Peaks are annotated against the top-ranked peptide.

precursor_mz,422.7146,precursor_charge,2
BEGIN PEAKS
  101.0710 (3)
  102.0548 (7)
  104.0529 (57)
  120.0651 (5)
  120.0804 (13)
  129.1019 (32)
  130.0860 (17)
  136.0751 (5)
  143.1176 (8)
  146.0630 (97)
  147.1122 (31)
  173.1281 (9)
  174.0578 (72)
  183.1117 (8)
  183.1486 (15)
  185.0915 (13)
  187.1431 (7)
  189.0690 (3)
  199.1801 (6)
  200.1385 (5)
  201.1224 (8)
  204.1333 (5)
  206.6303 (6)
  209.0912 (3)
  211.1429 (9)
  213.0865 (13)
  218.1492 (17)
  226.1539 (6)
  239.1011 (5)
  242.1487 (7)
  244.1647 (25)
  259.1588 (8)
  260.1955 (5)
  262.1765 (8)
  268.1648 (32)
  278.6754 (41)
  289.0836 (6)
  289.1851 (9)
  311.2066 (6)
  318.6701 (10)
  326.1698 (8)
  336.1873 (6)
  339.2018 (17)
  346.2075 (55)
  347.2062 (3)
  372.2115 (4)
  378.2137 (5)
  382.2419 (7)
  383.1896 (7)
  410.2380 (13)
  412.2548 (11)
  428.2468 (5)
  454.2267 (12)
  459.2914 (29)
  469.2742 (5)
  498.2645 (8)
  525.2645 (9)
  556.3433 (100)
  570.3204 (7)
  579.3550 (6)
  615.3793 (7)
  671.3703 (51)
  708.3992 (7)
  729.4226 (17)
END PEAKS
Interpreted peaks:
147.11: y1 +K
218.15: y2 +A
289.19: y3 +A
346.21: y4 +G
459.29: y5 +L
556.34: y6 +P
278.68: y6^2+
671.37: y7 +D
336.19: y7^2+
174.06: b1 +[Acetyl]-M
289.08: b2 +D
129.10: y1-18
130.09: y1-17
200.14: y2-18
201.12: y2-17
146.06: a1
183.15: PL-28 internal
185.09: DP-28 internal
211.14: PL internal
213.09: DP internal
242.15: LGA internal
268.16: PLG internal
326.17: DPL internal
339.20: PLGA internal
383.19: DPLG internal
410.24: PLGAA internal
104.05: M immonium
Sequence: [Acetyl]-MDPLGAAK
Chance of being right: 99%
PTMs: acetylation on the N-terminus
Molecular formula: C36H61N9O12S
Calculated monoisotopic mass: 843.4160 Da
Precursor mass error: -1.6 ppm
Bond coverage: 7 of 7
Protein: 3-galactosyl-N-acetylglucosaminide 4-alpha-L-fucosyltransferase FUT3 (FUT3, P21217)
Position in protein: 1-8
Taxon: Homo sapiens
Observed mass: 843.415 Da

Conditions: Species: Homo sapiens. Recorded for this sample: material: colorectal tissue, microdissected cells (FFPE); clinical group: normal mucosa. Enzymatic digestion was performed using trypsin. The fragments were produced by HCD.